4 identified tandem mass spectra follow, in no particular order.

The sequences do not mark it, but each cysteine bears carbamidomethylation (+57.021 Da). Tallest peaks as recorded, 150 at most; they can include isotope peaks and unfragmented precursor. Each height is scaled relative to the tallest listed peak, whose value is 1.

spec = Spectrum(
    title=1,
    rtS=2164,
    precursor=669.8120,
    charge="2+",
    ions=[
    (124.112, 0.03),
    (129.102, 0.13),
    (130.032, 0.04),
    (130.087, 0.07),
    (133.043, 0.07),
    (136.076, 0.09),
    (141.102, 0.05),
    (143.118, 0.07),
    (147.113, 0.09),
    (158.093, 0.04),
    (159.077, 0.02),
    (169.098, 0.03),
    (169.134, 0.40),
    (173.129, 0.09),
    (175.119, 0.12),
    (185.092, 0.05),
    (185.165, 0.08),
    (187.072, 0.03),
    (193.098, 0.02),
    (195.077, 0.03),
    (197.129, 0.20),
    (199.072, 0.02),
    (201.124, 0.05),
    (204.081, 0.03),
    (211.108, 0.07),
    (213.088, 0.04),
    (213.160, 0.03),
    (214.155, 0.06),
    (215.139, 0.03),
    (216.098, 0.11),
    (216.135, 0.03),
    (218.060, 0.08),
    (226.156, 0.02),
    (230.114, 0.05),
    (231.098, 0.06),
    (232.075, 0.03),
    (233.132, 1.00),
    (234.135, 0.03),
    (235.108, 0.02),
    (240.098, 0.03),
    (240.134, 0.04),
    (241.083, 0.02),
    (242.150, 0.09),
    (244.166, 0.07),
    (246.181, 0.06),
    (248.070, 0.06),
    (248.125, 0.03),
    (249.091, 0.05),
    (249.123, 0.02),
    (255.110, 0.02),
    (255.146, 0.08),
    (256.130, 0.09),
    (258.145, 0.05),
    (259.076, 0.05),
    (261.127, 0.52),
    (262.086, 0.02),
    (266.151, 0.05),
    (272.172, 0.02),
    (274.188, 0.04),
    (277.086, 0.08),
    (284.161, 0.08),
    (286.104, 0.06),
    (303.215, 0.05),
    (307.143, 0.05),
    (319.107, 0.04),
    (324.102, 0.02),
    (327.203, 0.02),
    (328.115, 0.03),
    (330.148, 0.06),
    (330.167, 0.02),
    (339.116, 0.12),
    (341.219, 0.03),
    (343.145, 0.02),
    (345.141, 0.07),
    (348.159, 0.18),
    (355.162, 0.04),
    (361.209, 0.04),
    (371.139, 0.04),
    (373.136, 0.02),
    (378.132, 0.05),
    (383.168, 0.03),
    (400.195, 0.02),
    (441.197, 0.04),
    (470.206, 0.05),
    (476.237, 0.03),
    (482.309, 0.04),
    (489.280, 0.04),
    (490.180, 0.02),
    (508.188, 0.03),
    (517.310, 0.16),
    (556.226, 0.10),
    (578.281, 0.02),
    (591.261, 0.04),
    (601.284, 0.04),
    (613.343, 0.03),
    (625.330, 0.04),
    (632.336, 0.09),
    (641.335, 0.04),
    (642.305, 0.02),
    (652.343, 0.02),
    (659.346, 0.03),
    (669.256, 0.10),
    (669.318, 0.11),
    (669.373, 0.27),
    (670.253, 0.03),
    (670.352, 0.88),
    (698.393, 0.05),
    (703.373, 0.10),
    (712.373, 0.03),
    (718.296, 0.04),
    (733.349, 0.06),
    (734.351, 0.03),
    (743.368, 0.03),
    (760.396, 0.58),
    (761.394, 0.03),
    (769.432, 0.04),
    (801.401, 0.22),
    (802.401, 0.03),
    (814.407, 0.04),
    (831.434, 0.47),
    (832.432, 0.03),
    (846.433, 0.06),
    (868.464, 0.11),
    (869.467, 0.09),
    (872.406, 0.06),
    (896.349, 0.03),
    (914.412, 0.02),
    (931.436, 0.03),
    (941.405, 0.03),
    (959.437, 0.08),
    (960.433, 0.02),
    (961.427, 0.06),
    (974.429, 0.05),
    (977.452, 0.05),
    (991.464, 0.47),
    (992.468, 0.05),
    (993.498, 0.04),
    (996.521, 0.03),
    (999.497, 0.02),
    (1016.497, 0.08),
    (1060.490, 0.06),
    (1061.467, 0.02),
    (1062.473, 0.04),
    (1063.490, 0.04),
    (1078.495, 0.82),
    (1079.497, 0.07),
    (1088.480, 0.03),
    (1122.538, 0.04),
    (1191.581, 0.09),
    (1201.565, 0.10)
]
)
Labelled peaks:
y2+ 248.125
y3+ 361.209
y4+ 517.310
y5+ 632.336
y6+ 703.373
y7+ 760.396
y8+ 831.434
y9+ 991.464
y10+ 1078.495
y11+ 1191.581
b2+ 261.127
b3+ 348.159
b4+ 508.188
y2-H2O+ 230.114
y2-NH3+ 231.098
y7-NH3+ 743.368
y8-NH3+ 814.407
y9-NH3+ 974.429
y10-H2O+ 1060.490
y10-NH3+ 1061.467
b2-CH4SO+ 197.129
b3-CH4SO+ 284.161
b3-H2O+ 330.148
b4-H2O+ 490.180
b9-CH4SO+ 914.412
a2+ 233.132
int AD-CO 159.077
int LS-CO 173.129
int AD 187.072
int LS 201.124
int CA-CO 204.081
int LQ-CO 214.155
int CA 232.075
int LQ 242.150
int SC 248.070
int SCA 319.107
int GADR 400.195
immonium C(cam) 133.043
a2+ iso1 234.135
y7+ iso1 761.394
y8+ iso1 832.432
y9+ iso1 992.468
y10+ iso1 1079.497
First choice: M[Oxidation]LSCAGADRLQT
Chance of being right: 0.99
Molecular formula: C52H91N17O20S2
Probably mixed in: SQEFLEDADRK (2+), giving y1+ 147.113, b2+ 216.098, y2+ 303.215, b3+ 345.141, y4+ 489.280, y6+ 733.349, y7+ 846.433, y8+ 993.498, y9+ 1122.538

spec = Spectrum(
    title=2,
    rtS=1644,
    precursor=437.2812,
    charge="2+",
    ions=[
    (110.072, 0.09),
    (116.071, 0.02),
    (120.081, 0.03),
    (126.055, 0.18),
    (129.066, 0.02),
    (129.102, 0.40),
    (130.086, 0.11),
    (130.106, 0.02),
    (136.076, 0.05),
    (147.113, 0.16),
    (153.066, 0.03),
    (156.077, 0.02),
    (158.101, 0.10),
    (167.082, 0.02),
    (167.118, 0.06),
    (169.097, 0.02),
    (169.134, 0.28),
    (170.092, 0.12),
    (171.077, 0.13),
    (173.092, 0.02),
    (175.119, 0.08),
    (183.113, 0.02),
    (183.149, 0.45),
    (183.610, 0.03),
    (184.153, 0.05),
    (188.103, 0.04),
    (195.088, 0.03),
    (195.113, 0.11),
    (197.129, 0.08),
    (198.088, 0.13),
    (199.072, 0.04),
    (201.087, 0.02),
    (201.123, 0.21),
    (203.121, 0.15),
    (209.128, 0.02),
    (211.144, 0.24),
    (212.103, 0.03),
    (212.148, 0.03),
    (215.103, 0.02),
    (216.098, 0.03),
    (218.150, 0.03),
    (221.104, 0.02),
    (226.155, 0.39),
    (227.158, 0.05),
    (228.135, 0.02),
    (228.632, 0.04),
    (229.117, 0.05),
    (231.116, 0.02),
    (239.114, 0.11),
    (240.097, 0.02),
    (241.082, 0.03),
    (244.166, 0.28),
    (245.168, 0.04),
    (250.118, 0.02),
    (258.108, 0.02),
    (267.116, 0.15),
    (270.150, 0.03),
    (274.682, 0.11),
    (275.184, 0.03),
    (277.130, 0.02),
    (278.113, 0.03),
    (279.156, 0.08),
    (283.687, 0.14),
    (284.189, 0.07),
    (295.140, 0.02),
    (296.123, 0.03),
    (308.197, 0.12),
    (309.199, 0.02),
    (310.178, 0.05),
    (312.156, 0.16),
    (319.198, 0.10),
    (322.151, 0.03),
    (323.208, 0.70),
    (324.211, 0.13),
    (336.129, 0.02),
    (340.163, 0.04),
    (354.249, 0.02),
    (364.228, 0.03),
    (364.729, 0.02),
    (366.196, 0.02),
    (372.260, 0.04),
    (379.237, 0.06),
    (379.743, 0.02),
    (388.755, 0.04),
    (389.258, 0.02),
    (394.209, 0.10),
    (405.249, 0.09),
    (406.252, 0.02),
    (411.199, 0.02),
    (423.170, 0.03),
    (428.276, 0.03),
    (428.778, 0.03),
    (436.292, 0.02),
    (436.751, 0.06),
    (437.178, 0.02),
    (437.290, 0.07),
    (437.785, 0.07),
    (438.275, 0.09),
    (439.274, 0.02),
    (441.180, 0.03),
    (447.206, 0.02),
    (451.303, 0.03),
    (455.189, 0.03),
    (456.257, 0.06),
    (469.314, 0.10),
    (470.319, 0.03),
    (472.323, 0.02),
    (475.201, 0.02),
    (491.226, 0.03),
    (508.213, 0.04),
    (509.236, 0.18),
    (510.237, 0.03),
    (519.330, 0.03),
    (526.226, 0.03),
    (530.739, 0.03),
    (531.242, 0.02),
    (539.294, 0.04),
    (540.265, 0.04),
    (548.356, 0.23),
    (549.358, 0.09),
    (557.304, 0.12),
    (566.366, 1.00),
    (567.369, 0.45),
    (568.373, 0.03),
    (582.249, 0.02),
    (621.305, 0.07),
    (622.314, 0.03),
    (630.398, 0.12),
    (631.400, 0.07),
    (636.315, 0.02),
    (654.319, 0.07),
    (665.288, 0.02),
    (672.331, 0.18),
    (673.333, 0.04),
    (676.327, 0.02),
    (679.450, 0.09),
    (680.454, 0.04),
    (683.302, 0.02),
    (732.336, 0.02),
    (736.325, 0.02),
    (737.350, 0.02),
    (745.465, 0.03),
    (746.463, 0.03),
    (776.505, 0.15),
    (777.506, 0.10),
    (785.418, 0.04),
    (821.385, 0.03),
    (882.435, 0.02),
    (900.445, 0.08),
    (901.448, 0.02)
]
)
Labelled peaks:
y1+ 147.113
y2+ 244.166
y3+ 372.260
y4+ 469.314
y5+ 566.366
y5++ 283.687
y6+ 679.450
y7+ 776.505
y7++ 388.755
b2+ 195.113
b3+ 308.197
b4+ 405.249
b6+ 630.398
b7++ 364.228
y1-H2O+ 129.102
y1-NH3+ 130.086
y2-H2O+ 226.155
y3-H2O+ 354.249
y4-H2O+ 451.303
a2+ 167.118
prec-H2O++ 428.276
int PPK 323.208
int LPPK 436.292
y1-H2O+ iso1 130.106
y2-H2O+ iso1 227.158
y2+ iso1 245.168
y5++ iso1 284.189
b3+ iso1 309.199
int PPK iso1 324.211
b7++ iso1 364.729
y7++ iso1 389.258
b4+ iso1 406.252
y4+ iso1 470.319
y5+ iso1 567.369
y5+ iso2 568.373
b6+ iso1 631.400
y6+ iso1 680.454
y7+ iso1 777.506
First choice: PPLPPKPK
Chance of being right: 0.99
Molecular formula: C43H72N10O9

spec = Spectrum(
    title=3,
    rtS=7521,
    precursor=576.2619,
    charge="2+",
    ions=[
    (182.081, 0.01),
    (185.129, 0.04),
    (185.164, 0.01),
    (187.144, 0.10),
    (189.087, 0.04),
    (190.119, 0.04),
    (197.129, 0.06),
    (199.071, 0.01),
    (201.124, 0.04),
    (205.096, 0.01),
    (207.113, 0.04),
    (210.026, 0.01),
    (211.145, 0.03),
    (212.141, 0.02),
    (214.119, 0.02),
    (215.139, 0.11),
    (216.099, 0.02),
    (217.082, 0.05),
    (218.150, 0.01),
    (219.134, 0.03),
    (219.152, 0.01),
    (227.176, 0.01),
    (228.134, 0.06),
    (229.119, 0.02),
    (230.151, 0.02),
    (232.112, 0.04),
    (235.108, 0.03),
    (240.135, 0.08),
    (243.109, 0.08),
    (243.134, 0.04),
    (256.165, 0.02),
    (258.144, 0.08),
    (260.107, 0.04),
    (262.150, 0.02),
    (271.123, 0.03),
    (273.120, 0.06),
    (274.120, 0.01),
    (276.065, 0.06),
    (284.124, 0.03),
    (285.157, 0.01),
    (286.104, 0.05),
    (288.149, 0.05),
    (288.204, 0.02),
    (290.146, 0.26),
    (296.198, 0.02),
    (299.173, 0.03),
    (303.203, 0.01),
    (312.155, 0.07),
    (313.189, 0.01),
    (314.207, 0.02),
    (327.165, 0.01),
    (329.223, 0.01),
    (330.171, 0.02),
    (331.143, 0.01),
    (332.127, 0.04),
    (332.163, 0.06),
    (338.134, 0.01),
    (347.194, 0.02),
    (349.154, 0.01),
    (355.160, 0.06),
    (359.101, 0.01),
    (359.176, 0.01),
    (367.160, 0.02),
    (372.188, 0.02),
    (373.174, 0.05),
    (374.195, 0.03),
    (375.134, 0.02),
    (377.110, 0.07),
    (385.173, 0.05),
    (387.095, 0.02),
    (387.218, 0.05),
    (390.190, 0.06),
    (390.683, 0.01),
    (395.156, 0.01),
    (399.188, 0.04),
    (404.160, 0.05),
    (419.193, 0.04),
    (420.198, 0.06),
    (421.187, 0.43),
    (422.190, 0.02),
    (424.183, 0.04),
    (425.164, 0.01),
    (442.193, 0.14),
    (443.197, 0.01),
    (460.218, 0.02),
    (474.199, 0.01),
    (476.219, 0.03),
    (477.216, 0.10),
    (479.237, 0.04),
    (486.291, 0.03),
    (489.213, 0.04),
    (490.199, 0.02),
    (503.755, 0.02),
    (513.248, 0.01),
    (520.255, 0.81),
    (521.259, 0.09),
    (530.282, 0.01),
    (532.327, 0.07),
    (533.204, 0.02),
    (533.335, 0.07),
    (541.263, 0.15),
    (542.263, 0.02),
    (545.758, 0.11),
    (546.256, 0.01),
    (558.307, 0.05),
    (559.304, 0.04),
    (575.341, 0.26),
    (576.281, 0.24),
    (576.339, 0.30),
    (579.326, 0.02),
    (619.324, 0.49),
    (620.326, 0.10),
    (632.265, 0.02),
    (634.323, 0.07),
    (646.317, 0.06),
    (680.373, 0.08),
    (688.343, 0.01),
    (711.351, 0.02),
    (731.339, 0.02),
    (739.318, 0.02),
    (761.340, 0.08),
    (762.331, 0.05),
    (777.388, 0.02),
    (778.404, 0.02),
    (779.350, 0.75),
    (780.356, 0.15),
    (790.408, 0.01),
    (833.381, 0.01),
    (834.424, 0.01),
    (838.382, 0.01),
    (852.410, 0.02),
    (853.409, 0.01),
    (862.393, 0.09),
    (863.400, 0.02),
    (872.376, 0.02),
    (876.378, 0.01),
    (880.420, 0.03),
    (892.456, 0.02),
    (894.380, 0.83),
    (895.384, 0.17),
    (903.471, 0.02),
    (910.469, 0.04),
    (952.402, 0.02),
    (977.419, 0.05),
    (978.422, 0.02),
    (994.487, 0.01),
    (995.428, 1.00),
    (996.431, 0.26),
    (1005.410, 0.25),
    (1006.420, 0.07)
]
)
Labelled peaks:
y2+ 290.146
y3+ 421.187
y4+ 520.255
y5+ 619.324
y6+ 779.350
y7+ 894.380
y8+ 995.428
b2+ 258.144
b3+ 373.174
b4+ 533.204
b5+ 632.265
b6+ 731.339
y2-NH3+ 273.120
y3-NH3+ 404.160
y6-H2O+ 761.340
y6-NH3+ 762.331
y7-H2O+ 876.378
y8-H2O+ 977.419
y8-H2O++ 489.213
b2-H2O+ 240.135
b3-H2O+ 355.160
a2+ 230.151
int TD-CO 189.087
int TD-H2O 199.071
int TD 217.082
int CV-CO 232.112
int CV 260.107
int DC 276.065
int MR 288.149
int TDC-H2O 359.101
int CVV 359.176
int DCV 375.134
int TDC 377.110
int VMR 387.218
int DCVV 474.199
y3+ iso1 422.190
y4+ iso1 521.259
y5+ iso1 620.326
y6+ iso1 780.356
y7+ iso1 895.384
y8-H2O+ iso1 978.422
y8+ iso1 996.431
First choice: [Carbamyl]-LTDCVVMRD
Chance of being right: 0.99
Molecular formula: C45H78N14O17S2

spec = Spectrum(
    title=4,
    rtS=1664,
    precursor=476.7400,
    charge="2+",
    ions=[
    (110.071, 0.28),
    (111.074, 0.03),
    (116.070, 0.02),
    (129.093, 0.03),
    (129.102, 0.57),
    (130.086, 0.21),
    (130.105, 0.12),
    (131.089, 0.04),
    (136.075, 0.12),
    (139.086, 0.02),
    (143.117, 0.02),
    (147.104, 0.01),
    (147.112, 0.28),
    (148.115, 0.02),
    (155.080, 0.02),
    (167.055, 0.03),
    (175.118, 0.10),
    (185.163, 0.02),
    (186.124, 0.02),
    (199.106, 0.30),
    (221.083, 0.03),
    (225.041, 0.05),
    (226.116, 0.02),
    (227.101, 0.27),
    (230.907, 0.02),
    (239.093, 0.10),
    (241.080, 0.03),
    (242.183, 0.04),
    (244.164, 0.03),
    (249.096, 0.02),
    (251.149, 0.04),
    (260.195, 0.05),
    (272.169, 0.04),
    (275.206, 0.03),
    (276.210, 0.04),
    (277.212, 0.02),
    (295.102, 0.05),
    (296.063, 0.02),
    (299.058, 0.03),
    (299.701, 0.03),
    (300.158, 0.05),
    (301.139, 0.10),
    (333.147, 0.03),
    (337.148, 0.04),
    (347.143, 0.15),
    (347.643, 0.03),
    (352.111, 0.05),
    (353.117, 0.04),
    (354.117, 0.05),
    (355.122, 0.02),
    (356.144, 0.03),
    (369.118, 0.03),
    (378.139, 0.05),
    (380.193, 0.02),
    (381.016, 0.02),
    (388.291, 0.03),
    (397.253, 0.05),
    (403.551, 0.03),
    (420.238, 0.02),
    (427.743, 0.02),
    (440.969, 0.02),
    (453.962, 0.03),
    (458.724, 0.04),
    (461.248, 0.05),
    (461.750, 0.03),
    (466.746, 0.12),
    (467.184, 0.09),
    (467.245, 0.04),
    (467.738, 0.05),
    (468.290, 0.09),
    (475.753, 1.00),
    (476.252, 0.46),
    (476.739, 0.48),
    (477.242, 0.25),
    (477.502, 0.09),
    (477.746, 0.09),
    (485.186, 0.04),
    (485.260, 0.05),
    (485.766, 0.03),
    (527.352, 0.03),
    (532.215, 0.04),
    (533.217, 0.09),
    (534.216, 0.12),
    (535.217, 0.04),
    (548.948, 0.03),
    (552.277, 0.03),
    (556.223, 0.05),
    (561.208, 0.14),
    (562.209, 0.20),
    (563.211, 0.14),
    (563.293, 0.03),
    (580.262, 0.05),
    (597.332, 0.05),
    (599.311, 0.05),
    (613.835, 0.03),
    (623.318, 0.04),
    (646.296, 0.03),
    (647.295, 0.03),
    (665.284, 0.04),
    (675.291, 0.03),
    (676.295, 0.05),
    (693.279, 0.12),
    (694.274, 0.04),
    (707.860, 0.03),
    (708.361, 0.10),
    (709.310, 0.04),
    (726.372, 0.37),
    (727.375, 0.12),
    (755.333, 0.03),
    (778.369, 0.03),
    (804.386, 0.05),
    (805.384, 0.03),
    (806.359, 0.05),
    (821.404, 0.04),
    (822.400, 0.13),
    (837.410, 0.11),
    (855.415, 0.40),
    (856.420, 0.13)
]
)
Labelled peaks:
y1+ 147.112
y2+ 260.195
y3+ 397.253
y4+ 468.290
y5+ 597.332
y6+ 726.372
y7+ 855.415
b2+ 227.101
b3+ 356.144
b4+ 485.186
b5+ 556.223
b6+ 693.279
b6++ 347.143
b7+ 806.359
y1-H2O+ 129.102
y1-NH3+ 130.086
y2-H2O+ 242.183
y6-H2O+ 708.361
y7-H2O+ 837.410
a2+ 199.106
a6+ 665.284
a7+ 778.369
prec++ 476.739
int HL 251.149
int EEAH 467.184
immonium H 110.071
immonium H iso1 111.074
y1-H2O+ iso1 130.105
y1-NH3+ iso1 131.089
y1+ iso1 148.115
b6++ iso1 347.643
prec++ iso1 477.242
prec++ iso2 477.746
y6+ iso1 727.375
y7+ iso1 856.420
First choice: PEEEAHLK
Chance of being right: 0.99
Molecular formula: C41H65N11O15

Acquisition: The sample is from Homo sapiens. Fragmentation type: HCD.